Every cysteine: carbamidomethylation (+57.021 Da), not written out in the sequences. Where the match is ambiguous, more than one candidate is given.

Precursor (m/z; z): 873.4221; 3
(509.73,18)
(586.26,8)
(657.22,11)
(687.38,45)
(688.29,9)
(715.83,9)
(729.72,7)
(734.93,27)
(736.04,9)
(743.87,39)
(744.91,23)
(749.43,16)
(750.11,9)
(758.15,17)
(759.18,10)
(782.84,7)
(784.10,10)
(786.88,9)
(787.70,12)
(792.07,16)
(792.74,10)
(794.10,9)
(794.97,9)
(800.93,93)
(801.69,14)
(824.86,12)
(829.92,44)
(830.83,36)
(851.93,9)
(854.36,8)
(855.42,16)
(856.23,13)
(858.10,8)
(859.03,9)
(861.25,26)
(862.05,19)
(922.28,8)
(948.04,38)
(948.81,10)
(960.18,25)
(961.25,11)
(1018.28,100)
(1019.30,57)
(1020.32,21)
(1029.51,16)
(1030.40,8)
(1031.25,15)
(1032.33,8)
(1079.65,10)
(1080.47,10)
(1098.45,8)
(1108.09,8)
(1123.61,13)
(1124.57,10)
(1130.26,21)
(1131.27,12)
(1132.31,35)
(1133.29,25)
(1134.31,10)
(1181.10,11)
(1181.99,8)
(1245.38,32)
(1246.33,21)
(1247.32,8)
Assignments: y5 657.22, y6 +T 758.15, y8 +PY 1018.28, y8^2+ 509.73, y9 +N 1132.31, y14^2+ 829.92, y16^2+ +HV 948.04, y17^2+ +Y 1029.51, y19^2+ +ST 1123.61, y20^2+ +D 1181.10, y22^3+ +AE 854.36, b8 861.25, b9 +V 960.18, b10 +A 1031.25, b11 +V 1130.26, b14^2+ +DKL 743.87, b15^2+ +N 800.93, b20^2+ 1098.45, y11^2+ or b13^2+ 687.38, y10 or b12 1245.38, y6 iso1 759.18, b9 iso1 961.25, y8 iso1 1019.30, b10 iso1 1032.33, b11 iso1 1131.27, y9 iso1 1133.29
Sequence: GAEDSTYHVAVDKLNPYTAYTFR (confidence 99%)
Chemical formula: C118H172N30O38
Intensity explained: 61%
Bond coverage: 14 of 22
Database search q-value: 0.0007
Organism: Mus musculus
Order taken from the database: A2-E3, S5-T6, D12-L14, P16-Y17, A19-Y20, T21-R23

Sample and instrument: The specimen is from Mus musculus. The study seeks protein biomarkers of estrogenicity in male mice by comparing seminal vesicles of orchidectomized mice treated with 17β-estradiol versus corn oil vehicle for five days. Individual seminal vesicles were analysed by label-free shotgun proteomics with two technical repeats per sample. Recorded for this sample: strain: CD-1; material: seminal vesicle; health: orchidectomized; treatment: vehicle (corn oil); time: 5 days daily injection, 24 h after last dose. Proteolysis: trypsin. MS instrument: LTQ Orbitrap Velos. Low-resolution MS/MS; allow 0.5 m/z on fragment masses.